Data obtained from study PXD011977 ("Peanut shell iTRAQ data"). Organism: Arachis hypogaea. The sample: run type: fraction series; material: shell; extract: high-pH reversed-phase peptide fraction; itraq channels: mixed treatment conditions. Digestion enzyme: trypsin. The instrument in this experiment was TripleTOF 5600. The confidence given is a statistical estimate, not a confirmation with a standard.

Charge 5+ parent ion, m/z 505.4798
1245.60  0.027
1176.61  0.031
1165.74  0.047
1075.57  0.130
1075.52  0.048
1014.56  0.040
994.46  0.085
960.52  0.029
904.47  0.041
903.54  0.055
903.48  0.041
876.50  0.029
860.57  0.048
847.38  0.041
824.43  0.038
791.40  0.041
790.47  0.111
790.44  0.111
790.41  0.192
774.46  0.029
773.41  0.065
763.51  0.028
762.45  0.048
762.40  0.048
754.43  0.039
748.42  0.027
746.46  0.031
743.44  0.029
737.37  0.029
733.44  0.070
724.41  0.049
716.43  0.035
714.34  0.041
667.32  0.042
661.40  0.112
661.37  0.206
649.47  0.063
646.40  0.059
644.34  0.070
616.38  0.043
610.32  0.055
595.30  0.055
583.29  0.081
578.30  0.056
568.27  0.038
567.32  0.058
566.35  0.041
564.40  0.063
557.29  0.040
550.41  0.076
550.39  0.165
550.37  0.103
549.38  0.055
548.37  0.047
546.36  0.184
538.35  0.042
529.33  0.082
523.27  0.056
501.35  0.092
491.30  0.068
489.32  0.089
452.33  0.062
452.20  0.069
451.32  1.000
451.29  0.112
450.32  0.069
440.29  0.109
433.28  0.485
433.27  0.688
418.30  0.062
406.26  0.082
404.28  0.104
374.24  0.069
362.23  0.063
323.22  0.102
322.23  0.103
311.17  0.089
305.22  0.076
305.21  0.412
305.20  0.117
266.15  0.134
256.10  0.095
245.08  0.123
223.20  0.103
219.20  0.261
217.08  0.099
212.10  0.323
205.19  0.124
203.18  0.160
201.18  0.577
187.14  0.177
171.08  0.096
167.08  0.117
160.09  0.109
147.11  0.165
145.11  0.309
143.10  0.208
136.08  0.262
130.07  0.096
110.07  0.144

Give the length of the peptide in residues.
It contains 18 residues.

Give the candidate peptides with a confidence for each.
[iTRAQ8plex]-QLDELGDTSTLADPNVVK[iTRAQ8plex]
Match confidence: 0.99

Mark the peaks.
{"y1+": 451.32, "b1+": 433.27, "b3+": 661.37, "b4+": 790.41, "b2+": 546.36, "y2+": 550.39, "b7+": 1075.57, "PNV internal": 311.17, "b2-NH3+": 529.33, "b3-NH3+": 644.34, "b4-NH3+": 773.41, "y3+": 649.47, "b8+": 1176.61, "y4-NH3+": 746.46, "b6+": 960.52, "y4+": 763.51}

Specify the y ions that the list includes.
y1, y2, y3 and y4.

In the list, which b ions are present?
b1, b2, b3, b4, b6, b7 and b8.